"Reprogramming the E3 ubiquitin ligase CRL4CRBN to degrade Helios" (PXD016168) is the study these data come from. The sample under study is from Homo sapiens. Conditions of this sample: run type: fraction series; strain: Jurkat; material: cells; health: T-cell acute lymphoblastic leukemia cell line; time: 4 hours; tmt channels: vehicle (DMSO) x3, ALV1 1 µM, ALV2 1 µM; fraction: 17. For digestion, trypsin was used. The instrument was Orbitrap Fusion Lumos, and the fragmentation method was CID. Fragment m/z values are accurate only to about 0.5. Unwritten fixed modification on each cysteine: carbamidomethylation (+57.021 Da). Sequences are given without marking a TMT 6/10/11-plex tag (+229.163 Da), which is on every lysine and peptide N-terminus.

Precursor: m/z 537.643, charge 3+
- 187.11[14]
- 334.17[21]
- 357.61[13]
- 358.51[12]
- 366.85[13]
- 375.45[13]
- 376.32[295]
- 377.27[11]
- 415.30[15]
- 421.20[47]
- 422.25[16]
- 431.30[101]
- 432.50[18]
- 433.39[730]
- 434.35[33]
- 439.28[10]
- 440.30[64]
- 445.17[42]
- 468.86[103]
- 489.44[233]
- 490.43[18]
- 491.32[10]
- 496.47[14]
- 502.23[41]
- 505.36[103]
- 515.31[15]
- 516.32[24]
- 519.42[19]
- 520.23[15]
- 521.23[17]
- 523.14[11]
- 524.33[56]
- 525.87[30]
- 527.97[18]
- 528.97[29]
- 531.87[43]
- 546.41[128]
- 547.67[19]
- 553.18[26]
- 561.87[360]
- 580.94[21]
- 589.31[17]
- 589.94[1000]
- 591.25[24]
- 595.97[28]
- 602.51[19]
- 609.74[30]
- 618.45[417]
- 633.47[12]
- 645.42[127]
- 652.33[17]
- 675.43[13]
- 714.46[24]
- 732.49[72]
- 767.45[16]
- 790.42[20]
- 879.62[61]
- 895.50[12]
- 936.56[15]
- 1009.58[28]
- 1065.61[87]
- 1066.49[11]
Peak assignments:
376.32 → y_1 +K
433.39 → y_2 +G
645.42 → b_5
936.56 → b_8 +SFG
468.86 → b_8 2+
589.94 → b_10 2+ +EL
618.45 → b_11 2+ +G
580.94 → b_10-H2O 2+
431.30 → b_7-H2O 2+ or y_6-H2O 2+
546.41 → y_3 or b_4
1065.61 → b_9 or y_8
531.87 → prec-H2O 3+
377.27 → y_1 iso1
434.35 → y_2 iso1
Possible identities:
- GSATVSFGELGK | 99%
PTMs: only the fixed ones; Elemental formula: C66[13C]8H121N15[15N]2O22; Calculated mass: 1609.9081 Da; Share of listed intensity explained: 64%; Cleavages seen: 4 of 11; Residues the ladder does not order: G1-V5, S6-G8, E9-L10